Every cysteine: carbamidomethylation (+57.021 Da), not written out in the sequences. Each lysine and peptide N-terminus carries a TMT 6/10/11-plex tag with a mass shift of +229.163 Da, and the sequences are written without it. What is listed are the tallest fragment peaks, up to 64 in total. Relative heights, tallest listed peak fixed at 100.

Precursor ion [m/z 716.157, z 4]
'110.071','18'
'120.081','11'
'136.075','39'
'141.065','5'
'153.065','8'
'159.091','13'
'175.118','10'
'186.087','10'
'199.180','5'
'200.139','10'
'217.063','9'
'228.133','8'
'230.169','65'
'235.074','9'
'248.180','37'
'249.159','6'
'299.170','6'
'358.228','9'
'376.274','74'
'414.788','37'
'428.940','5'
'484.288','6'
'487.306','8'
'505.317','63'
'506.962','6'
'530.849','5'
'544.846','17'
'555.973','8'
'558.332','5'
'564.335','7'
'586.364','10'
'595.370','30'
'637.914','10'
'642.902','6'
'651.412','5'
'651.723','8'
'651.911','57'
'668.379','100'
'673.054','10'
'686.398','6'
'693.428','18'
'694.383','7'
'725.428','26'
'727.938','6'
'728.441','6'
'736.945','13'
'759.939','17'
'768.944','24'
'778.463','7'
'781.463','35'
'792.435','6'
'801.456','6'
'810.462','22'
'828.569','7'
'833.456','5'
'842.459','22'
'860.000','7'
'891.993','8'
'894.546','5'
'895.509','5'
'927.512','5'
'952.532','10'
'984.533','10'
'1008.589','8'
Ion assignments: 376.274 is y1 +K; 505.317 is y2 +E; 668.379 is y3 +Y; 781.463 is y4 +L; 894.546 is y5 +L; 1008.589 is y6 +N; 358.228 is b1 +Q; 828.569 is b3 +IK; 414.788 is b3²⁺; 544.846 is b5²⁺ +PY; 595.370 is b6²⁺ +T; 651.911 is b7²⁺ +L; 725.428 is b8²⁺ +M[Oxidation]; 768.944 is b9²⁺ +S; 842.459 is b10²⁺ +M[Oxidation]; 891.993 is b11²⁺ +V; 927.512 is b12²⁺ +A; 984.533 is b13²⁺ +N; 487.306 is y2-H2O; 586.364 is b6-H2O²⁺; 642.902 is b7-H2O²⁺; 759.939 is b9-H2O²⁺; 833.456 is b10-H2O²⁺; 186.087 is int AN; 200.139 is int NL-CO; 217.063 is int M[Oxidation]S-H2O; 228.133 is int NL; 235.074 is int M[Oxidation]S; 299.170 is int ANL; 136.075 is immonium Y; 230.169 is intact tag
Shortlist:
- QIKPYTLM[Oxidation]SM[Oxidation]VANLLYEK [0.99]
Mods: oxidation on M8 and oxidation on M10 | Calculated mass: 2860.6051 Da | Explained intensity: 70% | Bond coverage: 15 of 17 | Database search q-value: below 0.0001 | Source protein: Proteasome subunit beta type-3 (Psmb3, Q9R1P1)

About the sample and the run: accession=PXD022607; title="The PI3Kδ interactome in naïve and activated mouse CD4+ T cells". Species: Mus musculus. The sample: material: CD4+ T cell blasts; extract: streptavidin affinity purification; mixed: p110δ-AviTag vs control pull-down, unstimulated vs TCR-stimulated. Digestion: trypsin. Peptides were fragmented with HCD and the spectra were recorded on Q Exactive Plus.